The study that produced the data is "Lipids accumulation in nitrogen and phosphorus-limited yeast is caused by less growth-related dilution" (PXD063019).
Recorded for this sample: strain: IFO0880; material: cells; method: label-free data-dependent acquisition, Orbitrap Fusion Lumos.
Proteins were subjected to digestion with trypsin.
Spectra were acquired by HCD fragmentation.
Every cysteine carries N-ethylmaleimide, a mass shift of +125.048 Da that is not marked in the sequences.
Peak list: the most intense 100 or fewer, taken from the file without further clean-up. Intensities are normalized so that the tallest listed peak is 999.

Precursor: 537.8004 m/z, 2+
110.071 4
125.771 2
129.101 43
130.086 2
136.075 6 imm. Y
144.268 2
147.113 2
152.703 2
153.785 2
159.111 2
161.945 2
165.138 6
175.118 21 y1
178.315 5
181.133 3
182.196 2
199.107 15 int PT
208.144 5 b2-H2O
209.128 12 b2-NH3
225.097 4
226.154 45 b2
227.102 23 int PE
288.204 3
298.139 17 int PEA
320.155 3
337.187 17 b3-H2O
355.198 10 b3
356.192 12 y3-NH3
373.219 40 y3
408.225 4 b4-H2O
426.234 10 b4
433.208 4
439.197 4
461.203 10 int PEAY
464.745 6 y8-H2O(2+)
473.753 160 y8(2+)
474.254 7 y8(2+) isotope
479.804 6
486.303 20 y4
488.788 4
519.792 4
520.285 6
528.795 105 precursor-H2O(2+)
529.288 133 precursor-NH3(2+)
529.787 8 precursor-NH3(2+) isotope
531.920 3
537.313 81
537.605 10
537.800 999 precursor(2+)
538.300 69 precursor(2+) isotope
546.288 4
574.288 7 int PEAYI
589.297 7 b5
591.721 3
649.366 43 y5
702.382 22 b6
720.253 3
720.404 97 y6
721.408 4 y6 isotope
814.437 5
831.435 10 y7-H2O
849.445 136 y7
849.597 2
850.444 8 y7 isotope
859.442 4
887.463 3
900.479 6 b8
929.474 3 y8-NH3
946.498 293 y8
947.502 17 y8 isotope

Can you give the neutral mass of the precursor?
Using (m/z − 1.00728) × 2, the mass is 1073.586 Da.

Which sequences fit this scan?
KPEAYIPTR, firm, 99%

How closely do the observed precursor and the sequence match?
Calculated m/z: 537.8007; error: -0.6 ppm.

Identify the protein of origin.
Enhancer of polycomb-like protein (FGENESH: predicted gene_8.411, A0A0K3CJJ0, Rhodotorula toruloides), residues 87 to 95.

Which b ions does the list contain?
b2, b3, b4, b5, b6 and b8.